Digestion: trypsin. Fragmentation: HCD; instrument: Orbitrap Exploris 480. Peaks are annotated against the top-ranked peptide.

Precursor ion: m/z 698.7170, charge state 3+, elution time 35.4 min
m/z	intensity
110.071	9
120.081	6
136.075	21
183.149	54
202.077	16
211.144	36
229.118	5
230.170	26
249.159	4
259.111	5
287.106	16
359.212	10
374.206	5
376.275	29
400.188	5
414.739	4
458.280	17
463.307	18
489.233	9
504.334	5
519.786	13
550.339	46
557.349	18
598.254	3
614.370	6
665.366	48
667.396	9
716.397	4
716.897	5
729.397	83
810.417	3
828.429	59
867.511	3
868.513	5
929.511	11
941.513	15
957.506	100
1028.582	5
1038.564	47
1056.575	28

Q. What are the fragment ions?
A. 376.275 [y1], 463.307 [y2], 550.339 [y3], 665.366 [y4], 828.429 [y5], 941.513 [y6], 1038.564 [y7], 519.786 [y7++], 359.212 [b1], 458.280 [b2], 557.349 [b3], 614.370 [b4], 729.397 [b5], 957.506 [b7], 1056.575 [b8], 810.417 [y5-H2O], 929.511 [a7], 1028.582 [a8], 183.149 [int(PL-CO)], 211.144 [int(PL)], 229.118 [int(VE)], 374.206 [int(PLY)], 489.233 [int(PLYD)], 136.075 [imm(Y)], 230.170 [tag ion]

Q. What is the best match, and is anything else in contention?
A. [TMT6plex]-EVVGDVEVPLYDSSK[TMT6plex]
Conf.: secure
Other candidates: nothing close

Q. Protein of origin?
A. Cupin-like domain-containing protein (EG352_14750, A0A1Z3W6T4, Chryseobacterium indologenes), residues 52 to 66 (not unique: other genes encoding it, 4).